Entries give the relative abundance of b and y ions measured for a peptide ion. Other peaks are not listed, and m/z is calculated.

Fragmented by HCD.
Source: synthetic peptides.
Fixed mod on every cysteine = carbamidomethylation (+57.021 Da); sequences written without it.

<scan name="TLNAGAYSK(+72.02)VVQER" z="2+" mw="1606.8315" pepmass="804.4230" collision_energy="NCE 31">
<x>175.119 215.139 304.162 329.182 400.219 432.220 528.278 531.289 540.788 630.357 640.336 652.846 697.357 778.373 830.473 917.505 1080.568 1151.605 1176.626 1208.627 1279.664 1304.684 1393.707 1433.727</x>
<relInt>1.000 0.544 0.119 0.292 0.111 0.480 0.054 0.520 0.014 0.205 0.066 0.248 0.198 0.013 0.083 0.712 0.544 0.251 0.028 0.587 0.474 0.118 0.416 0.010</relInt>
<assignment>"y1" "b2" "y2" "b3" "b4" "y3" "b6" "y4" "y8^2+" "y5" "y11^2+" "b12^2+" "y12^2+" "b8" "y6" "y7" "y8" "y9" "b11" "y10" "y11" "b12" "y12" "b13"</assignment>
</scan>

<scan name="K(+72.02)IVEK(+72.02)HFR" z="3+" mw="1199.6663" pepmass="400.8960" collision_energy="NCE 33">
<x>175.119 230.127 314.207 322.187 330.185 394.706 413.276 444.240 459.246 500.782 542.318 659.362 788.405 887.473</x>
<relInt>0.639 0.126 0.100 0.539 0.235 0.142 0.055 0.297 0.587 0.054 0.018 0.613 1.000 0.329</relInt>
<assignment>"y1" "y3^2+" "b2" "y2" "y4^2+" "y5^2+" "b3" "y6^2+" "y3" "y7^2+" "b4" "y4" "y5" "y6"</assignment>
</scan>

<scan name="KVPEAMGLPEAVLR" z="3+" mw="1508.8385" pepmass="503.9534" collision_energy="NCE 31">
<x>175.119 228.171 288.203 294.179 325.223 328.675 342.706 357.186 387.271 413.728 427.758 454.266 458.309 493.279 525.303 587.351 656.344 684.404 691.379 713.365 826.449 854.509 1056.587</x>
<relInt>0.343 0.036 0.156 0.004 0.003 0.018 0.885 0.130 0.059 0.008 0.014 0.015 0.415 0.009 0.082 0.417 0.030 1.000 0.044 0.427 0.146 0.077 0.004</relInt>
<assignment>"y1" "b2" "y2" "y5^2+" "b3" "b6^2+" "y6^2+" "b7^2+" "y3" "b8^2+" "y8^2+" "b4" "y4" "y9^2+" "b5" "y5" "b6" "y6" "y13^2+" "b7" "b8" "y8" "y10"</assignment>
</scan>

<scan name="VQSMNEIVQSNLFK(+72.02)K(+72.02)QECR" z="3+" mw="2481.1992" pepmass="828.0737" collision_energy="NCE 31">
<x>175.119 228.134 315.166 570.279 626.821 683.843 689.292 802.376 901.445 1029.503 1074.536 1116.535 1128.043 1230.578 1366.678</x>
<relInt>1.000 0.876 0.275 0.057 0.127 0.085 0.466 0.174 0.104 0.054 0.028 0.211 0.177 0.094 0.025</relInt>
<assignment>"y1" "b2" "b3" "y7^2+" "y8^2+" "y9^2+" "b6" "b7" "b8" "b9" "b17^2+" "b10" "y17^2+" "b11" "y9"</assignment>
</scan>

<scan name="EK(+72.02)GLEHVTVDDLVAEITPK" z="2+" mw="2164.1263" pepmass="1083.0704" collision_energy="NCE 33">
<x>147.113 244.166 330.166 345.213 387.187 458.297 500.271 587.340 629.314 648.309 658.377 704.851 754.386 757.445 766.373 768.917 789.904 833.438 865.441 870.529 918.491 966.489 985.556 1018.549 1065.557 1100.583 1180.584 1199.652 1295.611 1300.699 1399.768 1408.695 1507.764 1536.827 1578.801 1665.869 1707.844 1820.928 1921.975</x>
<relInt>0.275 1.000 0.080 0.431 0.139 0.079 0.075 0.084 0.081 0.217 0.117 0.184 0.048 0.033 0.305 0.040 0.042 0.024 0.308 0.062 0.044 0.127 0.062 0.029 0.117 0.114 0.090 0.075 0.195 0.307 0.120 0.214 0.128 0.064 0.101 0.048 0.125 0.030 0.042</relInt>
<assignment>"y1" "y2" "b2" "y3" "b3" "y4" "b4" "y5" "b5" "b11^2+" "y6" "b12^2+" "b13^2+" "y7" "b6" "y14^2+" "b14^2+" "y15^2+" "b7" "y8" "y17^2+" "b8" "y9" "y18^2+" "b9" "y10" "b10" "y11" "b11" "y12" "y13" "b12" "b13" "y14" "b14" "y15" "b15" "b16" "b17"</assignment>
</scan>

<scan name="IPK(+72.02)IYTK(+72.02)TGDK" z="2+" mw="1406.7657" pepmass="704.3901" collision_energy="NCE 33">
<x>147.113 211.144 262.140 319.161 411.260 420.209 524.344 599.322 620.325 647.848 721.373 884.436 988.571 997.520 1197.636 1294.689</x>
<relInt>0.075 0.051 0.028 0.068 0.310 0.111 0.043 0.033 0.062 1.000 0.133 0.374 0.061 0.425 0.225 0.100</relInt>
<assignment>"y1" "b2" "y2" "y3" "b3" "y4" "b4" "y9^2+" "y5" "y10^2+" "y6" "y7" "b7" "y8" "y9" "y10"</assignment>
</scan>

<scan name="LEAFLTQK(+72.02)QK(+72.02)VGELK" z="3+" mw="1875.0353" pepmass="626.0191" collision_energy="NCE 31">
<x>147.113 243.134 260.197 314.171 373.226 389.239 437.256 446.261 461.239 537.314 545.329 566.306 574.324 601.343 651.867 666.364 675.371 708.409 744.409 745.445 803.430 865.472 873.504 1003.546 1073.620 1131.604 1201.679 1302.726 1415.810 1430.789</x>
<relInt>0.579 0.902 0.641 0.833 0.029 0.200 0.014 1.000 0.209 0.115 0.957 0.023 0.144 0.301 0.119 0.019 0.031 0.012 0.030 0.637 0.125 0.005 0.408 0.006 0.328 0.047 0.052 0.062 0.015 0.007</relInt>
<assignment>"y1" "b2" "y2" "b3" "y6^2+" "y3" "y7^2+" "y4" "b4" "y8^2+" "y5" "b9^2+" "b5" "y9^2+" "y10^2+" "b10^2+" "b6" "y11^2+" "b12^2+" "y6" "b7" "b14^2+" "y7" "b8" "y8" "b9" "y9" "y10" "y11" "b11"</assignment>
</scan>

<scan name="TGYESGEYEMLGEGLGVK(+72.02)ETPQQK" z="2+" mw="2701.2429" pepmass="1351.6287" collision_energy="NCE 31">
<x>147.113 275.171 322.140 403.230 451.182 500.283 538.214 595.236 601.330 724.278 730.373 887.342 930.489 1016.384 1029.557 1086.579 1147.425 1199.663 1256.684 1260.509 1317.530 1385.727 1442.749 1503.594 1555.833 1616.678 1686.873 1815.916</x>
<relInt>0.040 0.088 0.086 0.093 0.115 1.000 0.039 0.053 0.547 0.129 0.172 0.121 0.527 0.236 0.091 0.334 0.262 0.030 0.444 0.072 0.050 0.058 0.564 0.071 0.149 0.075 0.021 0.042</relInt>
<assignment>"y1" "y2" "b3" "y3" "b4" "y4" "b5" "b6" "y5" "b7" "y6" "b8" "y7" "b9" "y8" "y9" "b10" "y10" "y11" "b11" "b12" "y12" "y13" "b14" "y14" "b15" "y15" "y16"</assignment>
</scan>

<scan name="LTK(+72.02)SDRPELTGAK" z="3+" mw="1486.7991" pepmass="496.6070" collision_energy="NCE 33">
<x>147.113 215.139 218.150 275.171 358.203 376.219 387.211 415.255 435.738 436.253 489.303 493.767 500.259 537.283 607.325 617.314 618.346 637.341 671.354 687.865 715.398 773.415 870.468 871.500 986.527 999.511 1073.559 1270.664</x>
<relInt>0.354 0.153 0.220 0.170 0.026 0.130 0.006 0.006 0.011 0.109 0.080 0.071 0.052 0.616 0.009 0.008 0.012 0.900 0.017 1.000 0.111 0.012 0.007 0.060 0.020 0.096 0.126 0.007</relInt>
<assignment>"y1" "b2" "y2" "y3" "y7^2+" "y4" "b6^2+" "b3" "b7^2+" "y8^2+" "y5" "y9^2+" "b8^2+" "y10^2+" "b10^2+" "b5" "y6" "y11^2+" "b12^2+" "y12^2+" "y7" "b6" "b7" "y8" "y9" "b8" "y10" "b11"</assignment>
</scan>